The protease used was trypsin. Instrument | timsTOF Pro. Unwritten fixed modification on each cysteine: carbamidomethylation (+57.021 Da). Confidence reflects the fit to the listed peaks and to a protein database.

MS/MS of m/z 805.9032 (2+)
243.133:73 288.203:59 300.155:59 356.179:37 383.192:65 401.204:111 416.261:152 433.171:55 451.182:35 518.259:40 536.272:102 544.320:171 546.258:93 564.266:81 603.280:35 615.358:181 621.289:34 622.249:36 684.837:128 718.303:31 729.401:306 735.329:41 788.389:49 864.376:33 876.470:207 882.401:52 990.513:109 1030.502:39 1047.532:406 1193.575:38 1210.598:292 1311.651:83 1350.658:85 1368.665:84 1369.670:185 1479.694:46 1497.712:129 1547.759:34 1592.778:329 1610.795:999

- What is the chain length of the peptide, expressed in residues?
  14 residues.

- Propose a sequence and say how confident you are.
  IEGTYGNFNAQQLR - 99%

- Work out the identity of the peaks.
  1610.80 -> p+; 1047.53 -> y9+; 729.40 -> y6+; 1210.60 -> y10+; 876.47 -> y7+; 615.36 -> y5+; 544.32 -> y4+; 416.26 -> y3+; 1497.71 -> y13+; 684.84 -> y12++; 401.20 -> b4+; 990.51 -> y8+; 536.27 -> a5+; 546.26 -> b5-H2O+; 1350.66 -> y12-H2O+; 1368.67 -> y12+; 1311.65 -> y11+; 564.27 -> b5+; 243.13 -> b2+; 383.19 -> b4-H2O+; 300.16 -> b3+; 288.20 -> y2+; 882.40 -> b8+; 1479.69 -> y13-H2O+; 735.33 -> b7+; 1030.50 -> y9-NH3+; 1193.58 -> y10-NH3+; 603.28 -> b6-H2O+; 451.18 -> internal EGTY; 621.29 -> b6+; 718.30 -> b7-NH3+

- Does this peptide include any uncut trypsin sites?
  The peptide contains none.

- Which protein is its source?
  TonB-dependent receptor (CCNA_01042, A0A0H3C705), residues 170 to 183.